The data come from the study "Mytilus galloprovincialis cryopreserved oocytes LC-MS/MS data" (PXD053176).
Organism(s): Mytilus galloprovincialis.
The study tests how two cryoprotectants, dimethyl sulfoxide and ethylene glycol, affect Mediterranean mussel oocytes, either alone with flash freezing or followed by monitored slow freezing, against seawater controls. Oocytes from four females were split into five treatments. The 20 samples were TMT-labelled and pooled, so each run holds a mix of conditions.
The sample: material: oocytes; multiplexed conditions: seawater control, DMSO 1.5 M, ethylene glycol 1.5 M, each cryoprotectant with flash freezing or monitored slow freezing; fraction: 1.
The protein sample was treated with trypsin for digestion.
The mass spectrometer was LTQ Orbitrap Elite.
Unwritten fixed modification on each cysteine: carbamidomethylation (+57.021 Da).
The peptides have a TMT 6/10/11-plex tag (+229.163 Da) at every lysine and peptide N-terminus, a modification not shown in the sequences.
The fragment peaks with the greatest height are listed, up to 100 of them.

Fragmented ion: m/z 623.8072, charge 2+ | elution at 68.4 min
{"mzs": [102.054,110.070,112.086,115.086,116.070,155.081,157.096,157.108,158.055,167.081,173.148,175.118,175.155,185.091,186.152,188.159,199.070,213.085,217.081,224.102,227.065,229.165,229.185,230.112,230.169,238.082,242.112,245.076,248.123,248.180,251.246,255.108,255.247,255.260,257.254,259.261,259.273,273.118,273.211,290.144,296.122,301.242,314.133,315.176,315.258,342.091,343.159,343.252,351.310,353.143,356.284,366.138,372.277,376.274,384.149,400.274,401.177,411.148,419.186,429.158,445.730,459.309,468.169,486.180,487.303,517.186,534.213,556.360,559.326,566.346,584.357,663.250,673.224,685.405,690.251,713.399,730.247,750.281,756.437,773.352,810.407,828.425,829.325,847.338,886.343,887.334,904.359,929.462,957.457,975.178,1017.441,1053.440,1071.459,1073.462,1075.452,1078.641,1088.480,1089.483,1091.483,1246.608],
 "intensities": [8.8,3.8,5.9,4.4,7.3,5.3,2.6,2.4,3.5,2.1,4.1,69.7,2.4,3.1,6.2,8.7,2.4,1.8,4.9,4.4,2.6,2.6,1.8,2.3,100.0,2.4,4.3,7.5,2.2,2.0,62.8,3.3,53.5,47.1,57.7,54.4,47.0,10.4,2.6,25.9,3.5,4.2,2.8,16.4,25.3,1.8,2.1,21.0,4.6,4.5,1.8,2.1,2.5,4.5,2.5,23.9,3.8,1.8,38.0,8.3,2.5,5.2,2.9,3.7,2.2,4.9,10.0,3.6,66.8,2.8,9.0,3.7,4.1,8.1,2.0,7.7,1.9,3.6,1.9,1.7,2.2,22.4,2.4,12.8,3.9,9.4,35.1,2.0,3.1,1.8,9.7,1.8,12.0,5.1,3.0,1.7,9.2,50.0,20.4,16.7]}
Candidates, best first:
1. LGPSEDEDR - 99%
Monoisotopic mass: 1245.6040 Da
Share of listed intensity explained: 44%
Backbone bonds with an ion: 8 of 8
Protein: TNF ligand-like 2 (MGAL_10B025529, A0A0C5PT97)
Residues: 117-125
Taxon: Mytilus galloprovincialis
Stretches of unproven order: none
Interpreted peaks: y1 = 175.118, y2 = 290.144, y3 = 419.186, y4 = 534.213, y5 = 663.250, y6 = 750.281, y7 = 847.338, y8 = 904.359, b1 = 343.252, b2 = 400.274, b4 = 584.357, b5 = 713.399, b6 = 828.425, y1-H2O = 157.108, y2-NH3 = 273.118, y3-H2O = 401.177, y4-NH3 = 517.186, y7-H2O = 829.325, y8-H2O = 886.343, y8-NH3 = 887.334, b4-H2O = 566.346, a1 = 315.258, a2 = 372.277, a4 = 556.360, a5 = 685.405, parent = 1246.608, GPS-H2O internal = 224.102, GPS internal = 242.112, PSE-H2O internal = 296.122, PSE internal = 314.133, PSED internal = 429.158, PSEDED internal = 673.224, imm. E = 102.054, imm. R-NH3 = 112.086, whole tag = 230.169